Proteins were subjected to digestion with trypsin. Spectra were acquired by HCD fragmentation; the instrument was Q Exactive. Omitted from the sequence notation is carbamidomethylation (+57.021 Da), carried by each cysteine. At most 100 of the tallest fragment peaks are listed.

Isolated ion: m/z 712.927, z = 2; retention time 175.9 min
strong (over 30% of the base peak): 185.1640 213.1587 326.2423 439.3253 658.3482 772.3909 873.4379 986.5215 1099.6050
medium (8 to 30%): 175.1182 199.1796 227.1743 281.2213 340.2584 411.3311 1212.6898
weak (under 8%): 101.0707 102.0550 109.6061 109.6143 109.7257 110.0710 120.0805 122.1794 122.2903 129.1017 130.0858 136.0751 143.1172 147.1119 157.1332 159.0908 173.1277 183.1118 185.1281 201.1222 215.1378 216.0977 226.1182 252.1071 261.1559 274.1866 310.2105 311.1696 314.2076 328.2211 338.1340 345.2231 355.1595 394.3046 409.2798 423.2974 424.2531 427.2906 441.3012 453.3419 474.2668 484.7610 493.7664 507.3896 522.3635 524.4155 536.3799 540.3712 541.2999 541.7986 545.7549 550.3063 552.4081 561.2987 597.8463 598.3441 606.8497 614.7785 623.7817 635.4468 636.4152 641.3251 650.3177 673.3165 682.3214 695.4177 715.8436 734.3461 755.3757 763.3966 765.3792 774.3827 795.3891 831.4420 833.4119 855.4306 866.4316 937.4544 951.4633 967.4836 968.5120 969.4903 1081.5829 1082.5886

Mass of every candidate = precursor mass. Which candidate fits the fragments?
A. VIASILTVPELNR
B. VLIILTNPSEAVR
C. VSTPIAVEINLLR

Candidate B.

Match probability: 0.99
Annotated peaks: y8+ 873.4379 | b2+ 213.1587 | y9+ 986.5215 | b3+ 326.2423 | y6+ 658.3482 | y10+ 1099.6050 | y7+ 772.3909 | b4+ 439.3253 | a2+ 185.1640 | int(LI) 227.1743 | int(LI-CO) 199.1796 | y11+ 1212.6898 | y1+ 175.1182 | int(LII) 340.2584 | a4+ 411.3311 | int(LIIL) 453.3419 | y3+ 345.2231 | y9-H2O+ 968.5120 | b5+ 552.4081 | b6-H2O+ 635.4468 | y10-NH3++ 541.7986 | y10-H2O++ 541.2999 | int(LT) 215.1378 | y9-NH3+ 969.4903 | y5+ 561.2987 | int(ILT) 328.2211 | y9-H2O++ 484.7610 | y6-NH3+ 641.3251 | y2+ 274.1866 | y11-H2O++ M+1 598.3441 | y10++ 550.3063 | y11-H2O++ 597.8463 | a5+ 524.4155 | y4+ 474.2668 | y10-NH3+ 1082.5886 | y9++ 493.7664 | int(ILT-H2O) 310.2105 | y8-H2O+ 855.4306 | int(TN) 216.0977 | y11++ 606.8497 | E immonium 102.0550